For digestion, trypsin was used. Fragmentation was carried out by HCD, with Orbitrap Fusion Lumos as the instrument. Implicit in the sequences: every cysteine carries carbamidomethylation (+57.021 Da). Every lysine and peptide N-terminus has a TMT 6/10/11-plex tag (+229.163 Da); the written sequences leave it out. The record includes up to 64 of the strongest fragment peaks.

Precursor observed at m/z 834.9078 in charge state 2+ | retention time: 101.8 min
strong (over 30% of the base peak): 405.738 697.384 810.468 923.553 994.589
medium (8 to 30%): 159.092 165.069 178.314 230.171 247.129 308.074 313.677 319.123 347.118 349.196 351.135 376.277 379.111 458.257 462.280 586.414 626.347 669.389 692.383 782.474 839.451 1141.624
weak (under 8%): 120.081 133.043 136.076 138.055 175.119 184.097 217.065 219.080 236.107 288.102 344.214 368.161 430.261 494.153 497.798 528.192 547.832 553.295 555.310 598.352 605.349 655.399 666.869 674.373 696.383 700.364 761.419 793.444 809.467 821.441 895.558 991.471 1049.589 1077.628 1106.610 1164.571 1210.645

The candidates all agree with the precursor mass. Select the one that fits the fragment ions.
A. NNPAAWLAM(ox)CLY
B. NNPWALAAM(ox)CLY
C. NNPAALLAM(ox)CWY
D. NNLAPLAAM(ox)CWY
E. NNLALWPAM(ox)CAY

Chosen: C (NNPAALLAM(ox)CWY).

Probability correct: 0.99
Peak identities:
133.043  C(cam) immonium
136.076  Y immonium
159.092  W immonium
219.080  AM(ox) internal
230.171  cleaved tag
308.074  M(ox)C internal
319.123  CW-CO internal
344.214  b1
347.118  CW internal
368.161  y2
379.111  AM(ox)C internal
430.261  a2
458.257  b2
494.153  M(ox)CW internal
528.192  y3
555.310  b3
598.352  a4
626.347  b4
669.389  a5
697.384  b5
782.474  a6
793.444  b6-NH3
810.468  b6
895.558  a7
923.553  b7
994.589  b8
1077.628  b9-CH4SO
1141.624  b9